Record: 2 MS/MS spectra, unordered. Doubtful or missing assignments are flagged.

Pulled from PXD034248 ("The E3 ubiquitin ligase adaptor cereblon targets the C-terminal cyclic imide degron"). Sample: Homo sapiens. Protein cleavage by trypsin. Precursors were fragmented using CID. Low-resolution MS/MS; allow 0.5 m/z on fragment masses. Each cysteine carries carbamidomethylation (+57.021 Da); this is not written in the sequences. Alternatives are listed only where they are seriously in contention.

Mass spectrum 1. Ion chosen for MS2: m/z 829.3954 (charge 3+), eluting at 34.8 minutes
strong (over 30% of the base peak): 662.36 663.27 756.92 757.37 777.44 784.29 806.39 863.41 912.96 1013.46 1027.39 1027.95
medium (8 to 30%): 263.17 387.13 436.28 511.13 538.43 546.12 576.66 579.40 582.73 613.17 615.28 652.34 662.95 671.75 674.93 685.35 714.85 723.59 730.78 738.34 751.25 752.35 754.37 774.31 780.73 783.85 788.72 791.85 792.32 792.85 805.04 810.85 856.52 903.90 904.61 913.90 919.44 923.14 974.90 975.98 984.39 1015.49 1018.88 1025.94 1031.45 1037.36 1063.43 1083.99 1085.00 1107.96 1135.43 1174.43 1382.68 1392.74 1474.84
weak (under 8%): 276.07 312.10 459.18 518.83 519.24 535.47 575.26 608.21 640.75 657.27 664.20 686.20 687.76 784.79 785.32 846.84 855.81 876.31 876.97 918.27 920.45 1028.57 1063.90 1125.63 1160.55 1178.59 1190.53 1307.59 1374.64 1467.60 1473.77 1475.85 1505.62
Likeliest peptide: unknown

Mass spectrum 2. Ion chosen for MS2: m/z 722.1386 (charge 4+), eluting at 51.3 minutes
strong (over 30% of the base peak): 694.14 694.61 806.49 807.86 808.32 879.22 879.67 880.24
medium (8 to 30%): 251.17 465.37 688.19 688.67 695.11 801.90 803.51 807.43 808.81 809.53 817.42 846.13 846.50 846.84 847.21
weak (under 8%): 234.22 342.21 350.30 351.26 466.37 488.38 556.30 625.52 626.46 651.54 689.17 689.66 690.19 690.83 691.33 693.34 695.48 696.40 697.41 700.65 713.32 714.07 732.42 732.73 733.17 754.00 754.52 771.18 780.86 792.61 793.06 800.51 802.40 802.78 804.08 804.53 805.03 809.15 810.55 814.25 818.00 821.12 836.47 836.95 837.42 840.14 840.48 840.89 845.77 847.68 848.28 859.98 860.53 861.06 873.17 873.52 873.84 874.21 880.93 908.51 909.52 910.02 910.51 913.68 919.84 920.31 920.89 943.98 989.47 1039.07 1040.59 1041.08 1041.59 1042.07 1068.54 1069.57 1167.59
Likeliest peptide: LHVDPEN[+0.9840]FRLLGNVLVCVLAHHFGK (confidence 60%); or LHVDPENFRLLGN[+0.9840]VLVCVLAHHFGK (confidence 30%)
The peaks do not settle the modification site.
Protein's organism: Homo sapiens
Fragment ions, taking the likeliest candidate:
251.17	b2
350.30	b3
465.37	b4
466.37	b4 isotope
488.38	y4
625.52	y5
688.19	b12-H2O++
694.14	y18+++
754.00	b13++
803.51	b14++
806.49	b7
807.43	b7 isotope
807.86	y21+++
846.50	y22+++
879.22	y23+++
908.51	y8
1068.54	y9
1069.57	y9 isotope
1167.59	y10